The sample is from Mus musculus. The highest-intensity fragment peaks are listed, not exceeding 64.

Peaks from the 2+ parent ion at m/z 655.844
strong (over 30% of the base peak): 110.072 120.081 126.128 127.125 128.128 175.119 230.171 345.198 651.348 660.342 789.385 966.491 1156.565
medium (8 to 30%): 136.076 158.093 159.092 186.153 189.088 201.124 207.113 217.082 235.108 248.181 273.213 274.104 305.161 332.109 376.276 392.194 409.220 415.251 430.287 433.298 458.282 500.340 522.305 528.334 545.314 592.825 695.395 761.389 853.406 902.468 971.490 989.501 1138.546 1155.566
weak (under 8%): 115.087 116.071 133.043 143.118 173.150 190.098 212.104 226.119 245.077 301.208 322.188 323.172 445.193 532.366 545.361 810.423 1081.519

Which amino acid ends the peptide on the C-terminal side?
The residue is arginine (R).

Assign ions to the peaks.
175.119 = y1; 322.188 = y2; 409.220 = y3; 522.305 = y4; 651.348 = y5; 789.385 = b6; 902.468 = b7; 989.501 = b8; 158.093 = y1-NH3; 305.161 = y2-NH3; 392.194 = y3-NH3; 971.490 = b8-H2O; 761.389 = a6; 120.081 = imm. F

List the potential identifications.
RM(+15.99)N(+0.98)IKQ(+0.98)ISFR, probability 90%

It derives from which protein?
Tubulin delta chain (Tubd1, Q9R1K7), residues 216 to 225.

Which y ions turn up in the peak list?
y1, y2, y3, y4 and y5.

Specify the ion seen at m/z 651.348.
The ion at m/z 651.348 is y5, corresponding to the last 5 residues (QISFR), charge 1+.